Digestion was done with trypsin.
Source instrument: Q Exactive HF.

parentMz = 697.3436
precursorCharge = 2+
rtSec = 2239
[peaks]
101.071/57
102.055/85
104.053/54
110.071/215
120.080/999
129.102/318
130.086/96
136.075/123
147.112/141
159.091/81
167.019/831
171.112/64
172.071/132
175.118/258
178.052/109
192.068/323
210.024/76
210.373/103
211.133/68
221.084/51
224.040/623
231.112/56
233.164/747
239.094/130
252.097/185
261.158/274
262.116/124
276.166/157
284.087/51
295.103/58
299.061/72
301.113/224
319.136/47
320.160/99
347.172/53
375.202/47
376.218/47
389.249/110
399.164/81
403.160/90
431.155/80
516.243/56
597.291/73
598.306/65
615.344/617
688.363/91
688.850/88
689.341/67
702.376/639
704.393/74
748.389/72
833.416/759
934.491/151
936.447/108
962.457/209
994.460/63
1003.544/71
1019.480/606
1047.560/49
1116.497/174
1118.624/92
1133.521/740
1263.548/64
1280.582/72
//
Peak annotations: y1 +R at 175.118, y2 +T at 276.166, y3 +I at 389.249, y5 +PE at 615.344, y6 +S at 702.376, y7 +M at 833.416, y8 +E at 962.457, y9 +G at 1019.480, y10 +N at 1133.521, y11 +F at 1280.582, b2 +LF at 261.158, b3 +N at 375.202, y10-17 at 1116.497, a2 at 233.164, internal NG at 172.071, internal FN at 262.116, internal NGE at 301.113, Imm-E at 102.055, Imm-M at 104.053, Imm-F at 120.080
Peptide call: LFNGEMSPEITR
Est. probability: 99%
Next best: none
PTMs: none
Theoretical neutral mass: 1392.6708 Da
Precursor error: +1.4 ppm
Cleavages seen: 10 of 11
Neutral mass: 1392.673 Da
Order not shown by the fragments: P8-E9